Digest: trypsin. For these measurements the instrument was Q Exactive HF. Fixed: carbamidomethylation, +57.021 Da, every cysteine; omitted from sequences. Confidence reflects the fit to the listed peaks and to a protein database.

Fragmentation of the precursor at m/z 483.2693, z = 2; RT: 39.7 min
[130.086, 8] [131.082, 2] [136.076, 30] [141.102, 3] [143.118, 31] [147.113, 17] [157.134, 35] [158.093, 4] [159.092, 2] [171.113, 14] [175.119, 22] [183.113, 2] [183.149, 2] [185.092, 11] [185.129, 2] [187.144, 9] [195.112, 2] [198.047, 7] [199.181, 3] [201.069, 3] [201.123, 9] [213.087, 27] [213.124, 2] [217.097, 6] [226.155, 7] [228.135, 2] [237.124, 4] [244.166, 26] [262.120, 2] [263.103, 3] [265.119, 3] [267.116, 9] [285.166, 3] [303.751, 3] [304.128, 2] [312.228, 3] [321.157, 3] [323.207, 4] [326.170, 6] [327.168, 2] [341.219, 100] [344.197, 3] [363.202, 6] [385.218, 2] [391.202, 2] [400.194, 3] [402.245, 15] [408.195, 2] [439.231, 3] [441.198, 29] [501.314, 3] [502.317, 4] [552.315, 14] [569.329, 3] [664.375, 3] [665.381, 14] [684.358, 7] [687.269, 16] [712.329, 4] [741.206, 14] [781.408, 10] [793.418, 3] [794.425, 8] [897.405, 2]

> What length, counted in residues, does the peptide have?
9 amino acid residues.

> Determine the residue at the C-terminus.
Residue: lysine (K).

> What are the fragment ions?
130.086 is y1-NH3 | 147.113 is y1 | 157.134 is a2 | 185.129 is b2 | 226.155 is y2-H2O | 244.166 is y2 | 285.166 is y5^2+ | 323.207 is y3-H2O | 326.170 is internal-LPD | 341.219 is y3 | 441.198 is internal-PDID | 569.329 is y5 | 684.358 is y6 | 781.408 is y7

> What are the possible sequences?
ALPDIDPPK
Certainty: 0.99
Alternative assignments: n/a

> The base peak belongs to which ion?
The signal at m/z 341.219 is annotated y3: the last 3 residues (PPK), charge 1+.

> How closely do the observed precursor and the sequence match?
Referenced to the computed m/z of 483.2687, the error is +1.1 ppm.

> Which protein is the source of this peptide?
Tenascin-N (TNN, A0A9L0RQL3), residues 1035 to 1043.